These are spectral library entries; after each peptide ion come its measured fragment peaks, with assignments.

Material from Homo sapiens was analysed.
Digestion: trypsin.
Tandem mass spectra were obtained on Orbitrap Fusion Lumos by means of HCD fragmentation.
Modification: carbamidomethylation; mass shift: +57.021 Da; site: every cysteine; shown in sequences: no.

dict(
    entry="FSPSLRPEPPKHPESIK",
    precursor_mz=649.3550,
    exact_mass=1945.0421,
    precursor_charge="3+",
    peaks={
    162.091: 21,
    207.113: (75, "a2"),
    217.133: 9,
    231.124: 13,
    235.108: (24, "b2"),
    314.134: (15, "PES internal"),
    347.229: (15, "y3"),
    355.695: (12, "y6++"),
    389.218: 10,
    514.280: 42,
    516.796: (26, "y9++"),
    560.313: 9,
    561.316: 29,
    571.322: (57, "y15+++"),
    573.324: (100, "y5"),
    600.334: (14, "y16+++"),
    673.397: 15,
    678.362: (9, "b12-H2O++"),
    680.372: (41, "PSLRPE internal"),
    692.374: (10, "y6-H2O"),
    710.383: (23, "y6"),
    726.883: 15,
    767.409: 13,
    769.430: 10,
    783.427: 18,
    802.442: 23,
    807.953: (12, "y14++"),
    808.456: (13, "y14++ iso1"),
    847.973: (13, "y15-NH3++"),
    856.478: (95, "y15++"),
    886.479: (14, "a8"),
    891.492: 15,
    899.995: (29, "y16++"),
    914.474: (16, "b8"),
    930.500: 15,
    935.531: (15, "y8"),
    1002.570: 23,
    1027.552: 18,
    1032.584: (17, "y9"),
    1139.629: 21
}
)
ID confidence: high

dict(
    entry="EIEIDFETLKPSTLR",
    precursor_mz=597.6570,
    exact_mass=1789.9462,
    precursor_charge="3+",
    peaks={
    173.092: 7,
    175.119: (8, "y1"),
    177.112: 5,
    197.129: 58,
    213.087: 4,
    215.139: (66, "a2"),
    225.124: (21, "b2-H2O"),
    235.108: (14, "DF-CO internal"),
    242.187: (4, "LK internal"),
    243.134: (10, "b2"),
    263.103: (9, "DF internal"),
    277.119: (8, "FE internal"),
    340.151: (10, "EID-H2O internal"),
    351.220: (5, "y6++"),
    354.167: (10, "b3-H2O"),
    358.162: (6, "EID internal"),
    360.157: (4, "FET-H2O internal"),
    378.166: (5, "FET internal"),
    392.146: (7, "DFE internal"),
    458.285: (11, "y8++"),
    475.183: 9,
    493.193: (7, "DFET internal"),
    513.801: (6, "y9-H2O++"),
    522.807: (12, "y9++"),
    556.315: (4, "y5-NH3"),
    573.337: (100, "y5"),
    588.266: 6,
    644.849: (4, "y11-H2O++"),
    645.349: (5, "y11-H2O++ iso1"),
    653.855: (37, "y11++"),
    701.432: (38, "y6"),
    710.397: (14, "y12++"),
    756.437: 5,
    765.913: (9, "y13-H2O++"),
    774.918: (13, "y13++"),
    814.516: (22, "y7"),
    915.562: (28, "y8"),
    1044.603: (17, "y9"),
    1191.668: (6, "y10"),
    1306.699: (8, "y11")
}
)
ID confidence: high